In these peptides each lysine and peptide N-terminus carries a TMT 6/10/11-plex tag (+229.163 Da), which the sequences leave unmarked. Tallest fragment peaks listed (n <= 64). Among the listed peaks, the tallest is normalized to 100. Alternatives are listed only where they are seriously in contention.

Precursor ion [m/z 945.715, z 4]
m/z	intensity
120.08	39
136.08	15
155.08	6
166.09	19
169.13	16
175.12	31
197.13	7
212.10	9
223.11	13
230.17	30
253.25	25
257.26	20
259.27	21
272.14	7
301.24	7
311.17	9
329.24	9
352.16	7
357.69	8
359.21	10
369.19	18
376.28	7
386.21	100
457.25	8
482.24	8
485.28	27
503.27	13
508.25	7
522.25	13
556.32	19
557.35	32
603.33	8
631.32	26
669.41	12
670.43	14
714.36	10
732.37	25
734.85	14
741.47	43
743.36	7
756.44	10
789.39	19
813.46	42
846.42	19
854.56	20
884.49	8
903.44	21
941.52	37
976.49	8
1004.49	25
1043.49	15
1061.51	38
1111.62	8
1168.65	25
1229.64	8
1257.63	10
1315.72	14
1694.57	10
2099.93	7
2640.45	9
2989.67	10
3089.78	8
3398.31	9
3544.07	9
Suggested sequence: ESGQTGGGTGPVNNMGLEMLSSMFGGLGAGSLAVPNR, probability 0.99
Modified residues: only the fixed ones; Matched intensity: 65%; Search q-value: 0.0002; Protein match: Uncharacterized protein (KIW84_043158, A0A9D4XEX7); Location: 453-489
Fragment ions: 120.08 F immonium; 155.08 internal GP; 169.13 internal PV-CO; 175.12 y1; 197.13 internal PV; 212.10 internal PN; 230.17 tag ion; 272.14 y2-NH3; 311.17 internal PVN; 359.21 b1; 369.19 y3-NH3; 386.21 y3; 485.28 y4; 503.27 b3; 556.32 y5; 603.33 a4; 631.32 b4; 669.41 y6; 714.36 b5-H2O; 732.37 b5; 756.44 y7; 789.39 b6; 813.46 y8; 846.42 b7; 884.49 y9; 903.44 b8; 941.52 y10; 976.49 a9; 1004.49 b9; 1043.49 b10-H2O; 1061.51 b10; 1111.62 y12; 1168.65 y13; 1257.63 b12; 1315.72 y14

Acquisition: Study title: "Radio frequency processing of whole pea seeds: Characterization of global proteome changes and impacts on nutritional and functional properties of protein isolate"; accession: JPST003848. The origin of the sample is Lathyrus oleraceus subsp. oleraceus. The sample: material: seed protein isolate. Protease for the digest: trypsin. The data come from Q Exactive.